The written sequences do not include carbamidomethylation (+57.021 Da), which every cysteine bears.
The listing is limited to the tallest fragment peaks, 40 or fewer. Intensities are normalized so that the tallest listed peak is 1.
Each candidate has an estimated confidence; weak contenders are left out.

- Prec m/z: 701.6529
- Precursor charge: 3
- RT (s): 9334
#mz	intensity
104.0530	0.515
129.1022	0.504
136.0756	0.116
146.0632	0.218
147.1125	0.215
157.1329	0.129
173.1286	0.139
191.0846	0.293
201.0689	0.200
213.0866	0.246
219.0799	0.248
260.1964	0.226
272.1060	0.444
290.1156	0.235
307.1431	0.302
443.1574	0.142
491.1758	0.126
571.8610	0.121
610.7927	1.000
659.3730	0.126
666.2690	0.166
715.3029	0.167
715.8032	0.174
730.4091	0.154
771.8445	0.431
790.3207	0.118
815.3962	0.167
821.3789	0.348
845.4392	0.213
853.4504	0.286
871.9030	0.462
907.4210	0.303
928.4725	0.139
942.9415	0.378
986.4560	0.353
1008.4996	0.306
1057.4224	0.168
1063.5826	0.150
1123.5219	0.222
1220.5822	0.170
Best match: MSAATVLSREPYMCAQCK [0.99]
PTMs: only the fixed ones
Theoretical neutral mass: 2101.9417 Da
Precursor error: -2.3 ppm
Matched intensity: 59%
Backbone bonds with an ion: 11 of 17
Species: Homo sapiens
Identified fragments:
- 104.0530: M immonium
- 129.1022: y(1)-H2O
- 136.0756: Y immonium
- 147.1125: y(1)
- 191.0846: a(2)
- 201.0689: b(2)-H2O
- 219.0799: b(2)
- 272.1060: b(3)-H2O
- 290.1156: b(3)
- 307.1431: y(2)
- 491.1758: int(MCAQ)
- 666.2690: y(5)
- 715.3029: y(11)^2
- 715.8032: y(11)^2 M+1
- 771.8445: y(12)^2
- 821.3789: y(13)^2
- 871.9030: y(14)^2
- 907.4210: y(15)^2
- 942.9415: y(16)^2
- 986.4560: y(17)^2
- 1057.4224: y(8)

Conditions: Derived from Homo sapiens. Experimental condition: material: cell line; strain: PEO4. Proteins were cut into peptides with trypsin. Fragmentation technique: HCD.